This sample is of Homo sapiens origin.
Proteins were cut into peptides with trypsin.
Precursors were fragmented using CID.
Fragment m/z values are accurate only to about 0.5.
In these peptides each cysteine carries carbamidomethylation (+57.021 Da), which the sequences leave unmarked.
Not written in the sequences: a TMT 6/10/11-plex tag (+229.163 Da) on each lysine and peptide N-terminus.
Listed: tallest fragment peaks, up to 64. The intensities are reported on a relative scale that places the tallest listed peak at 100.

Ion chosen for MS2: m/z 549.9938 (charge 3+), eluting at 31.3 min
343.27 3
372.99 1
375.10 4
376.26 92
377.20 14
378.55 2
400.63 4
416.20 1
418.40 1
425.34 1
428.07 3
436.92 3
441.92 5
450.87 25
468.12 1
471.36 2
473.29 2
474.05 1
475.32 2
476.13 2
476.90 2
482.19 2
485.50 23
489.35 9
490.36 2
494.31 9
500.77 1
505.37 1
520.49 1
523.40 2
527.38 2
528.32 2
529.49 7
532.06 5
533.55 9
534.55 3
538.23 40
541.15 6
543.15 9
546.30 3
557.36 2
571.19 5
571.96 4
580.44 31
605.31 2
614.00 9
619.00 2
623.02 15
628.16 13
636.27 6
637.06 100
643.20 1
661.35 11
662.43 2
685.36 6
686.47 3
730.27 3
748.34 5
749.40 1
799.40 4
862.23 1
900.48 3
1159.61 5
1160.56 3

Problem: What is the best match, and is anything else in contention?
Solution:
  ITLQNTSDGIK (almost certain, 99%)

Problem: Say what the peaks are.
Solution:
343.27: b1
376.26: y1
377.20: y1 M+1
441.92: b6-H2O²⁺
450.87: b6²⁺
473.29: y7-H2O²⁺
485.50: b7-H2O²⁺
489.35: y2
490.36: y2 M+1
494.31: b7²⁺
557.36: b3
580.44: b9²⁺
637.06: b10²⁺
661.35: y4
662.43: y4 M+1
685.36: b4
686.47: b4 M+1
748.34: y5
749.40: y5 M+1
799.40: b5
900.48: b6
1159.61: b9
1160.56: b9 M+1

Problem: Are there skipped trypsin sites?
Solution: The peptide contains none.